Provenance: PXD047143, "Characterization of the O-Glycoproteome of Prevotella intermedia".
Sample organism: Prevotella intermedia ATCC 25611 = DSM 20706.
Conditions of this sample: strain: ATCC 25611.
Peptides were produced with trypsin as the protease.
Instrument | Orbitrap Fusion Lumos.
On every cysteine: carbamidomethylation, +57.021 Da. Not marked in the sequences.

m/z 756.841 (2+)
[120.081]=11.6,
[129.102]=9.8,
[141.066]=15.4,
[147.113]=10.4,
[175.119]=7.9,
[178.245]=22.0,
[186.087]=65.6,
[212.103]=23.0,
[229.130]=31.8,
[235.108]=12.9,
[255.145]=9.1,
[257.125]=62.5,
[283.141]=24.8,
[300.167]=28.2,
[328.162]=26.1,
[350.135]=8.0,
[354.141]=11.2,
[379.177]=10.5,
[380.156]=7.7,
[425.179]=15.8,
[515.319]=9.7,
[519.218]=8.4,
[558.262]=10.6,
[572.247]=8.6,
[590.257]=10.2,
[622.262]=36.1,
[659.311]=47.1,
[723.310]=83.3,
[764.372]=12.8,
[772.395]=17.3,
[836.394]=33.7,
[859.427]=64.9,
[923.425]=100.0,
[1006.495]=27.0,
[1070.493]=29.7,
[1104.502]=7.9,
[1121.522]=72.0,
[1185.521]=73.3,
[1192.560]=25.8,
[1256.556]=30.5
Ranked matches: {"GGAAAN[Deamidated]FSITGGEM[Oxidation]GR": 0.99}
Mods: deamidation on N6 and oxidation on M14
Calculated mass: 1511.6675 Da
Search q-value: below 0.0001
Order taken from the database: G1-A3, G11-E13, M14-G15
Assigned peaks: F immonium 120.081, y(1)+ 175.119, b(3)+ 186.087, a(4)+ 229.130, FS internal 235.108, b(4)+ 257.125, a(5)+ 300.167, b(5)+ 328.162, N[Deamidated]FS internal 350.135, y(3)+ 379.177, b(6)-H2O+ 425.179, y(6)-CH4SO+ 558.262, b(7)-H2O+ 572.247, b(7)+ 590.257, y(6)+ 622.262, y(7)-CH4SO+ 659.311, y(7)+ 723.310, y(8)-CH4SO+ 772.395, y(8)+ 836.394, y(9)-CH4SO+ 859.427, y(9)+ 923.425, y(10)-CH4SO+ 1006.495, y(10)+ 1070.493, y(11)-CH4SO+ 1121.522, y(11)+ 1185.521, y(12)-CH4SO+ 1192.560, y(12)+ 1256.556